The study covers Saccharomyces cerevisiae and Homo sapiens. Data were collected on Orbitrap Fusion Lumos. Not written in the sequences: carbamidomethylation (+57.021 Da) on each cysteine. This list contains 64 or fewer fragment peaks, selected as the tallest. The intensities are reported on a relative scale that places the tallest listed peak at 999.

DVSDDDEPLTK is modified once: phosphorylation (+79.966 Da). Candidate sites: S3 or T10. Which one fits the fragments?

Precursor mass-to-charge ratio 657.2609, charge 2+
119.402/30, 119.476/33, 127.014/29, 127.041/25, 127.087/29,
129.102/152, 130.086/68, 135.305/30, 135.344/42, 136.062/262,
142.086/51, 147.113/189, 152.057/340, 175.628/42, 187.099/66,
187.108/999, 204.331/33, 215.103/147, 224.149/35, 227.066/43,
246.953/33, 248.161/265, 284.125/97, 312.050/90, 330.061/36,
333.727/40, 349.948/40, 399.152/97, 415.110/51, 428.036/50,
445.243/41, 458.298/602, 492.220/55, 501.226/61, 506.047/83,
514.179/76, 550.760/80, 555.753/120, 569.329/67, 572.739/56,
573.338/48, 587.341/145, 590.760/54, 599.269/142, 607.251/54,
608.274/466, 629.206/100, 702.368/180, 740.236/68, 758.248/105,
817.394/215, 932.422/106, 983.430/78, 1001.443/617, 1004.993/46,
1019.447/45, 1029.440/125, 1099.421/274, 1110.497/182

y(2) at 248.161, y(4) at 458.298 and y(7) at 817.394: consistent with S3, not with T10. S3 is the modified position, so the peptide reads DVS(+79.97)DDDEPLTK.

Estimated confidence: 0.99
Peak labels: 129.10 y(1)-H2O, 130.09 y(1)-NH3, 147.11 y(1), 187.11 a(2), 215.10 b(2), 248.16 y(2), 284.13 b(3)-H3PO4, 399.15 b(4)-H3PO4, 458.30 y(4), 501.23 y(9)-H3PO4²⁺, 514.18 b(5)-H3PO4, 550.76 y(10)-H3PO4²⁺, 569.33 y(5)-H2O, 587.34 y(5), 608.27 parent-H3PO4²⁺, 629.21 b(6)-H3PO4, 702.37 y(6), 758.25 b(7)-H3PO4, 817.39 y(7), 932.42 y(8), 1001.44 y(9)-H3PO4, 1099.42 y(9)